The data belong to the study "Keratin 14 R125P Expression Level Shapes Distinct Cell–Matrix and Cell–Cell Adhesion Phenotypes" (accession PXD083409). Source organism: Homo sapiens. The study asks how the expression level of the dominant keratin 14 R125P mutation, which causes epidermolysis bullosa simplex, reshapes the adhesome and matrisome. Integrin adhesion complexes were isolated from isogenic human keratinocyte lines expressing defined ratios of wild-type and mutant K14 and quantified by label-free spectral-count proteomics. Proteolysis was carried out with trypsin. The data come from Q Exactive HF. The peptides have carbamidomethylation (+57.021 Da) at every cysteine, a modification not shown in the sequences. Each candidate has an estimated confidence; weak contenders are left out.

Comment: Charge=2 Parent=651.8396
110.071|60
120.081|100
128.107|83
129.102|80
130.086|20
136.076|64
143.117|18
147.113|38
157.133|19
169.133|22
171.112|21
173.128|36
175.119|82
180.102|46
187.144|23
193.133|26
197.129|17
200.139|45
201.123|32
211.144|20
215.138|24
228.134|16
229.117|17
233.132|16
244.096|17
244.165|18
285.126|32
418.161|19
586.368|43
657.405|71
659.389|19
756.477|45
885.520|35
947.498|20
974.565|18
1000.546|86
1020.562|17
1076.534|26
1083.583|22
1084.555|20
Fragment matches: 175.119 [y1+ +R], 586.368 [y6+], 657.405 [y7+ +A], 756.477 [y8+ +V], 885.520 [y9+ +E], 1000.546 [y10+ +D], 418.161 [b3+ +(ac)-LM(ox)D], 1083.583 [y11-CH4SO+], 285.126 [b2-H2O+], 128.107 [a1+], 228.134 [internal VAG]
Suggested sequence: (ac)-LM(ox)DEVAGIVAAR 0.85
PTMs: acetylation on the N-terminus and oxidation on M2
Chemical formula: C55H95N15O19S
Precursor mass error: -0.2 ppm
Bond coverage: 6 of 11
From protein: Cytosolic acyl coenzyme A thioester hydrolase (ACOT7, O00154)
Protein positions: 253-264
Organism: Homo sapiens